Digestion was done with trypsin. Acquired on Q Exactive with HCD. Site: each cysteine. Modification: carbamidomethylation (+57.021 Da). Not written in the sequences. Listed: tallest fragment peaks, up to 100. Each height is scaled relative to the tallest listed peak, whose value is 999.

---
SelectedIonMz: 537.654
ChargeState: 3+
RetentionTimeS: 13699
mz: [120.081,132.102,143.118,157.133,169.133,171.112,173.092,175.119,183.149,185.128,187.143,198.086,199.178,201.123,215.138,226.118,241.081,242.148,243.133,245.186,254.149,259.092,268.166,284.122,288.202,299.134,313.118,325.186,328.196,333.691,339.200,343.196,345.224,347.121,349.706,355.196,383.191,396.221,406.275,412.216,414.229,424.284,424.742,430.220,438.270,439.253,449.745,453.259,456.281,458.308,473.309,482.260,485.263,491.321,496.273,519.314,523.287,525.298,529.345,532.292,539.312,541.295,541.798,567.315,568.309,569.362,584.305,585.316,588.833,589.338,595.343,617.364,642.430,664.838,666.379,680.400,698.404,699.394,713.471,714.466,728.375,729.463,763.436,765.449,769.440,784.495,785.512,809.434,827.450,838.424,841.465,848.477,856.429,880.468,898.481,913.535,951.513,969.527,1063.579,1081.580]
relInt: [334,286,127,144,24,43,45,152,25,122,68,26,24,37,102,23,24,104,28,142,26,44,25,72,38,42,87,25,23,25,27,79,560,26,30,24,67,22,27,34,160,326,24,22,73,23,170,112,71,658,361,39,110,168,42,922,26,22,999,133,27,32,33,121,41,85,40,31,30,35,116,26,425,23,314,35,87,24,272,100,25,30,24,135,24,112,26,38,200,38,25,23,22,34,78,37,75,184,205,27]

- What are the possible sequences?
  IQTLLEEAALALGLR
Assignment confidence: very strong, 99%

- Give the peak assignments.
  int LG-CO 143.118, int AL-CO 157.133, int LG 171.112, y1 175.119, int AL 185.128, int TL-CO 187.143, int TL 215.138, int EE-H2O 241.081, b2 242.148, int LE 243.133, int EE 259.092, y2 288.202, b3-H2O 325.186, y3-NH3 328.196, b3 343.196, y3 345.224, b4-H2O 438.270, b4-NH3 439.253, b4 456.281, y4 458.308, int LLEE 485.263, y5 529.345, b5 569.362, y6 642.430, b6-H2O 680.400, b6 698.404, y7 713.471, y8 784.495, b7-H2O 809.434, b7 827.450, b8-H2O 880.468, b8 898.481, y9 913.535, b9-H2O 951.513, b9 969.527